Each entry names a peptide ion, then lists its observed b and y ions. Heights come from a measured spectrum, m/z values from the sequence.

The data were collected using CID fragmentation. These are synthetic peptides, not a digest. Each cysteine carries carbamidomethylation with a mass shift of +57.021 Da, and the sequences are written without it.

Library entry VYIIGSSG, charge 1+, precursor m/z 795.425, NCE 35
250.103,1 y3
263.139,26 b2
307.125,3 y4
376.223,76 b3
420.209,100 y5
489.307,76 b4
533.293,53 y6
546.329,75 b5
633.361,78 b6
696.356,3 y7
720.393,96 b7

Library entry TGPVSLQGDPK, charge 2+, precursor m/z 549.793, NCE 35
244.166,63 y2
256.129,3 b3
272.640,2 y5^2+
355.198,8 b4
359.193,4 y3
416.214,11 y4
442.230,6 b5
470.759,100 y9^2+
499.269,8 y10^2+
544.273,3 y5
657.357,15 y6
683.372,6 b7
740.394,2 b8
744.389,44 y7
843.457,5 y8
855.421,72 b9
940.510,4 y9

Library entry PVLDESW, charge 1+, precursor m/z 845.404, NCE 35
292.129,6 y2
310.213,13 b3
421.172,3 y3
425.239,78 b4
536.199,22 y4
554.282,59 b5
641.314,100 b6
649.283,28 y5
748.351,5 y6

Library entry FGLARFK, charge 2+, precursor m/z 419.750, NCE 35
147.113,12 y1
205.097,35 b2
261.163,5 y4^2+
273.163,13 b5^2+
294.181,13 y2
318.181,84 b3
346.216,56 y6^2+
346.698,38 b6^2+
389.218,9 b4
450.282,20 y3
521.319,100 y4
545.319,23 b5
634.404,50 y5
691.425,60 y6
692.388,43 b6

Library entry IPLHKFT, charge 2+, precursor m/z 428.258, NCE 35
211.144,7 b2
267.134,4 y2
323.190,7 y5^2+
324.228,1 b3
368.729,27 b6^2+
371.716,100 y6^2+
395.229,6 y3
461.287,2 b4
532.288,7 y4
589.382,5 b5
645.372,18 y5
736.450,8 b6
742.425,10 y6

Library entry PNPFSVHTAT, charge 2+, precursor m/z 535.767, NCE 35
212.103,56 b2
292.150,3 y3
390.195,7 b7^2+
429.209,39 y4
430.219,24 y8^2+
440.719,15 b8^2+
456.224,4 b4
476.238,65 b9^2+
487.241,9 y9^2+
528.278,15 y5
543.256,2 b5
615.310,10 y6
642.325,16 b6
762.378,4 y7
779.383,7 b7
859.431,100 y8
880.431,2 b8
951.468,2 b9
973.474,2 y9

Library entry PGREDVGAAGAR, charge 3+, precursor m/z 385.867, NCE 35
155.081,2 b2
175.119,7 y1
187.611,7 y4^2+
220.616,2 b4^2+
223.130,4 y5^2+
246.156,4 y2
251.640,5 y6^2+
278.130,100 b5^2+
301.174,3 y7^2+
303.178,59 y3
311.183,5 b3
327.664,23 b6^2+
356.175,15 b7^2+
358.688,2 y8^2+
374.215,85 y4
391.693,7 b8^2+
423.209,2 y9^2+
427.212,20 b9^2+
440.225,4 b4
445.252,23 y5
455.723,2 b10^2+
491.241,2 b11^2+
501.260,3 y10^2+
502.273,46 y6
529.771,25 y11^2+
555.252,13 b5
601.342,14 y7
654.321,15 b6
711.342,9 b7
782.379,7 b8

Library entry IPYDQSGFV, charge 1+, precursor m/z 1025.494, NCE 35
374.207,4 b3
409.208,3 y4
489.234,26 b4
537.267,12 y5
617.293,44 b5
652.294,8 y6
704.325,26 b6
761.346,19 b7
815.357,12 y7
908.415,100 b8
912.410,84 y8

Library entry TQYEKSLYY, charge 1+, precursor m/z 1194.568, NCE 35
393.177,4 b3
522.219,13 b4
650.314,9 b5
673.356,9 y5
737.346,17 b6
802.398,5 y6
850.430,45 b7
965.461,11 y7
1013.494,100 b8